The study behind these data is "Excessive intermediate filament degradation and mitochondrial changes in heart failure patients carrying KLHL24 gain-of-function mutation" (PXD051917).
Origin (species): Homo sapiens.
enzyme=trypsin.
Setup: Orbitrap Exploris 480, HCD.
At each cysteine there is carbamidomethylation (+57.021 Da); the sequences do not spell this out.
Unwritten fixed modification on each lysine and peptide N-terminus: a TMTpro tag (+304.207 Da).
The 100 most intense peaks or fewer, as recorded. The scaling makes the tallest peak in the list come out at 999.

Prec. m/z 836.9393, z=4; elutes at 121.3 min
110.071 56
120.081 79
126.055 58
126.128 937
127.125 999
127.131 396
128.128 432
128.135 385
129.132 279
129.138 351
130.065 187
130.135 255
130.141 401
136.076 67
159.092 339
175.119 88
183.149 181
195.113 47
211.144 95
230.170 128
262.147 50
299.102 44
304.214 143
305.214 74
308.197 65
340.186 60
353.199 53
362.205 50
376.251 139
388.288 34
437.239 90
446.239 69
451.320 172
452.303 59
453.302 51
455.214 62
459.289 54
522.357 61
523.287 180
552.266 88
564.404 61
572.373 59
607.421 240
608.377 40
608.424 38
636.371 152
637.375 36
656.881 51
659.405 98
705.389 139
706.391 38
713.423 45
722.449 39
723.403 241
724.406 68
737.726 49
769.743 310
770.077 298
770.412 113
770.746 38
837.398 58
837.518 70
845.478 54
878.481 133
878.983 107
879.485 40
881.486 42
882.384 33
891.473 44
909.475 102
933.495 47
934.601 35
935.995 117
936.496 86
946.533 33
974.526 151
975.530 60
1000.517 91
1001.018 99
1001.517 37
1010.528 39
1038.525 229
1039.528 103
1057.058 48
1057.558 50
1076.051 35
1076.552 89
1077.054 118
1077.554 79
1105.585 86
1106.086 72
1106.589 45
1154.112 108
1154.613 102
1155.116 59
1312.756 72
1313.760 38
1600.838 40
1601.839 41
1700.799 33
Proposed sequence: AM(ox)LSWEPPLEDGGSEITNYIVDKR (99%)
Calculated mass: 3343.7255 Da
Error: +0.8 ppm
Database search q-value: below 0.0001
Protein match: Titin (TTN, Q8WZ42)
Measured neutral mass: 3343.728 Da
Peak labels:
- reporter, 126.128
- reporter, 127.125
- reporter, 127.131
- reporter, 128.128
- reporter, 128.135
- reporter, 129.132
- reporter, 129.138
- reporter, 130.135
- reporter, 130.141
- imm. Y, 136.076
- imm. W, 159.092
- y1, 175.119
- int(PL-28), 183.149
- int(PP), 195.113
- int(PL), 211.144
- y2^2, 304.214
- cleaved tag, 305.214
- int(PPL), 308.197
- int(PLE), 340.186
- b1, 376.251
- int(EPPL), 437.239
- int(PLED), 455.214
- y5-17^2, 459.289
- b2, 523.287
- int(PPLED), 552.266
- b3-64, 572.373
- y2, 607.421
- a3, 608.377
- y2 13C, 608.424
- b3, 636.371
- b3 13C, 637.375
- y8^2, 656.881
- b4-64, 659.405
- b4-18, 705.389
- b4-18 13C, 706.391
- y9^2, 713.423
- y3, 722.449
- b4, 723.403
- b4 13C, 724.406
- y18^3, 769.743
- y18^3 13C, 770.077
- y18^3 13C2, 770.412
- y18^3 13C3, 770.746
- b5-64, 845.478
- y13^2, 878.481
- y13^2 13C, 878.983
- y13^2 13C2, 879.485
- a5, 881.486
- b5-18, 891.473
- b5, 909.475
- y5, 934.601
- y14^2, 935.995
- y14^2 13C, 936.496
- b6-64, 974.526
- b6-64 13C, 975.530
- y15^2, 1000.517
- y15^2 13C, 1001.018
- y15^2 13C2, 1001.517
- a6, 1010.528
- b6, 1038.525
- b6 13C, 1039.528
- y16^2, 1057.058
- y16^2 13C, 1057.558
- y17^2, 1105.585
- y17^2 13C, 1106.086
- y17^2 13C2, 1106.589
- y18^2, 1154.112
- y18^2 13C, 1154.613
- y18^2 13C2, 1155.116
- y8, 1312.756
- y8 13C, 1313.760